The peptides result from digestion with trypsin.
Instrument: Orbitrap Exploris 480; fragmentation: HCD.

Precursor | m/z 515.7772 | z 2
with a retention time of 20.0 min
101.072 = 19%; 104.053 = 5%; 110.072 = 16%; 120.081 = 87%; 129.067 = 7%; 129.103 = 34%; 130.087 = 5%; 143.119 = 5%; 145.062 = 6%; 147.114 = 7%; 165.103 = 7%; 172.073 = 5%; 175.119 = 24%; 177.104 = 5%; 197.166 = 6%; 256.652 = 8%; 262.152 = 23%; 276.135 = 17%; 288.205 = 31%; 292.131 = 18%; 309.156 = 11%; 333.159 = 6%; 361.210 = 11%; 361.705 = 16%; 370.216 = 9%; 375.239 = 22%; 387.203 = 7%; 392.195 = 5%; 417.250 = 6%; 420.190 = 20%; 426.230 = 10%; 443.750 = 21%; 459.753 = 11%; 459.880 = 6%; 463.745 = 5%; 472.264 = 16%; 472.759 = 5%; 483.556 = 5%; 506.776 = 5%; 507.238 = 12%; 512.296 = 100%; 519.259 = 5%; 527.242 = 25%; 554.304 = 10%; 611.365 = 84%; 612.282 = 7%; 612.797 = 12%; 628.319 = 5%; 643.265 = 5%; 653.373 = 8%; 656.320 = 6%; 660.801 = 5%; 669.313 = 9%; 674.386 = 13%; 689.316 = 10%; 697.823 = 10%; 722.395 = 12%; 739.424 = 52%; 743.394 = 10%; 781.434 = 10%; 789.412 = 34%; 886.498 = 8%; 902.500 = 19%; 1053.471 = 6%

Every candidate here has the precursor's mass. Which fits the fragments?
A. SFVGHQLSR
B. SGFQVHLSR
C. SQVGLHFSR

B; SGFQVHLSR. b and y ions that find a matching peak: 5 for A, 16 for B and 3 for C.

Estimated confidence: 99%
Peak assignments: imm. Q 101.072, imm. H 110.072, imm. F 120.081, b2 145.062, y1 175.119, y4^2 256.652, y2 262.152, int FQ 276.135, b3 292.131, int GFQ 333.159, y6-H2O^2 361.210, y6-NH3^2 361.705, y6^2 370.216, y3 375.239, a4 392.195, b4 420.190, y7^2 443.750, y8-NH3^2 463.745, y8^2 472.264, prec-H2O^2 506.776, y4 512.296, b5 519.259, y5 611.365, a6 628.319, b6 656.320, y6-NH3 722.395, y6 739.424, y7 886.498
Probable second peptide in the scan: KIDGITDLR/2 at m/z 515.80, with y2 288.205, y6 674.386, b7 743.394, y7 789.412, y8 902.500